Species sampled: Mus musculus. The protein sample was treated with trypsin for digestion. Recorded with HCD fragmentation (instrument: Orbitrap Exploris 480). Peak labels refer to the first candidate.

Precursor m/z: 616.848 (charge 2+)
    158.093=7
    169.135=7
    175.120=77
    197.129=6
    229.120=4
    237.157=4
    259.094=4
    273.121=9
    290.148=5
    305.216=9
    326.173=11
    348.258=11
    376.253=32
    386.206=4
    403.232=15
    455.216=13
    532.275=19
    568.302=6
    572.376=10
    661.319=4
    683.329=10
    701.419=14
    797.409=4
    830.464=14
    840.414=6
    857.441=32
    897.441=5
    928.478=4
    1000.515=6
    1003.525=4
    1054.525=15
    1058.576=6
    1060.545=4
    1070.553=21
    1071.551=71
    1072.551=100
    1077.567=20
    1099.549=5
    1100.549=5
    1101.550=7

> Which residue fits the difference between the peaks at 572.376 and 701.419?
The difference is 129.043, which corresponds to glutamate (E), residue mass 129.043.

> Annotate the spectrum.
  175.120 y1 +R
  290.148 y2 +D
  403.232 y3 +L
  532.275 y4 +E
  661.319 y5 +E
  857.441 y7 +PV
  376.253 b1 +(tmtpro)-A
  572.376 b3 +PV
  701.419 b4 +E
  830.464 b5 +E
  1058.576 b7 +LD
  158.093 y1-NH3
  273.121 y2-NH3
  386.206 y3-NH3
  840.414 y7-NH3
  348.258 a1
  169.135 internal-PV-CO
  197.129 internal-PV
  229.120 internal-VE
  259.094 internal-EE
  326.173 internal-PVE
  455.216 internal-PVEE
  568.302 internal-PVEEL
  683.329 internal-PVEELD
  305.216 tag ion

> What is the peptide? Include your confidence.
1. (tmtpro)-APVEELDR, probability 0.99

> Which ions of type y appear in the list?
y1, y2, y3, y4, y5 and y7.

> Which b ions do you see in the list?
b1, b3, b4, b5 and b7.

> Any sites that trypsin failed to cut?
No.

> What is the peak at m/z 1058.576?
The signal at m/z 1058.576 corresponds to b7, namely the first 7 residues (APVEELD), charge 1+.